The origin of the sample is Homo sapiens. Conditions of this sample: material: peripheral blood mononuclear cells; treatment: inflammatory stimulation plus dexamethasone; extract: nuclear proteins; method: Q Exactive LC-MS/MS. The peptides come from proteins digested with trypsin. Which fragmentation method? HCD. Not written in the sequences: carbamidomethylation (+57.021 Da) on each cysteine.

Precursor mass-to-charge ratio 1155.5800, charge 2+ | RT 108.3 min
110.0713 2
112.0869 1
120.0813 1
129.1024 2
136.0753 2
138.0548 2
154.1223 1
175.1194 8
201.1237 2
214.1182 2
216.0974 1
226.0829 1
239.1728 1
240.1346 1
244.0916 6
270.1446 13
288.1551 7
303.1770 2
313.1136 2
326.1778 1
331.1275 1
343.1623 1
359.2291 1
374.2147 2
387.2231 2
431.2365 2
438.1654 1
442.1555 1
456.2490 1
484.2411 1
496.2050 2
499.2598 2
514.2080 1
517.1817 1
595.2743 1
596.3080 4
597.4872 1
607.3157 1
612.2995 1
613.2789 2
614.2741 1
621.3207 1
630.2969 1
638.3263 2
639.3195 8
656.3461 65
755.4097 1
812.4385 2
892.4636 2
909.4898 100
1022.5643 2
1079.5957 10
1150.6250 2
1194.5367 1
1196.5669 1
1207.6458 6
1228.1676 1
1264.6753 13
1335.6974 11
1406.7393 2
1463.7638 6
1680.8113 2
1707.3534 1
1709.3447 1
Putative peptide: SSLVNESEGAAGGAGIPGVPGAGAGAR via the M+1 peak
Match probability: 0.90
Other candidates: none in contention
Modified residues: none | Monoisotopic mass: 2308.1408 Da | Matched intensity: 86% | Backbone bonds with an ion: 19 of 26 | Protein: Transcription factor 7 (TCF7, P36402) | Residues: 53-79 | Species: Homo sapiens | Observed mass: 2309.145 Da (M+1 peak)
Interpreted peaks:
Imm-R-NH3 112.0869
y1 175.1194
int(SL) 201.1237
int(VN) 214.1182
int(NE-CO) 216.0974
int(NE-H2O) 226.0829
int(NE) 244.0916
b3-H2O 270.1446
b3 288.1551
y3 303.1770
int(VNE) 343.1623
a4 359.2291
y4 374.2147
b4 387.2231
y5 431.2365
b5-NH3 484.2411
b6-H2O 612.2995
b6-NH3 613.2789
b6 630.2969
y8-NH3 639.3195
y8 656.3461
y9 755.4097
y10 812.4385
y11-NH3 892.4636
y11 909.4898
y12 1022.5643
y13 1079.5957
y14 1150.6250
y15 1207.6458
y16 1264.6753
y17 1335.6974
y18 1406.7393
y19 1463.7638